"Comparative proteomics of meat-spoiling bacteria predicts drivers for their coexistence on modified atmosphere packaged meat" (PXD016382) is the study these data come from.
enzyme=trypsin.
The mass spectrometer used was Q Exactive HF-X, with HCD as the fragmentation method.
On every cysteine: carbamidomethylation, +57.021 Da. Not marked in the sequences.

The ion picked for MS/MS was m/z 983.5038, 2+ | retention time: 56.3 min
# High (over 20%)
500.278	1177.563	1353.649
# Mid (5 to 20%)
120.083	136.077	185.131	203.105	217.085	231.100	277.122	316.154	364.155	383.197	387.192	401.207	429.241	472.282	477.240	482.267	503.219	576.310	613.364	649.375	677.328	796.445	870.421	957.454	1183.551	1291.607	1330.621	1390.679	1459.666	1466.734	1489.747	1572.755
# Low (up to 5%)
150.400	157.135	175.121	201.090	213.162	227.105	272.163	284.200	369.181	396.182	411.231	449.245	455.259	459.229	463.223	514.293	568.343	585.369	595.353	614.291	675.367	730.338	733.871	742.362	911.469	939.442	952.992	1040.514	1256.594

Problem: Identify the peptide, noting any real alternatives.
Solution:
#1 ALSEVIPSEEDFPYTIR (confidence 99%)

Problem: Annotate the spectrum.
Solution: 120.083 = immonium F, 136.077 = immonium Y, 157.135 = a2, 175.121 = y1, 185.131 = b2, 213.162 = int VI, 217.085 = int SE, 272.163 = b3, 316.154 = int SEV, 383.197 = b4-H2O, 401.207 = b4, 429.241 = int LSEV, 472.282 = a5, 482.267 = b5-H2O, 500.278 = b5, 585.369 = a6, 595.353 = b6-H2O, 613.364 = b6, 649.375 = y5, 677.328 = y11++, 733.871 = y12++, 796.445 = y6, 911.469 = y7, 1040.514 = y8, 1256.594 = y10, 1353.649 = y11, 1466.734 = y12
Probably co-isolated: HLAYEQQSPEFEITEF (2+, m/z 984.46): 396.182 = y3, 742.362 = b6, 870.421 = b7, 957.454 = b8, 1183.551 = b10, 1330.621 = b11, 1459.666 = b12, 1572.755 = b13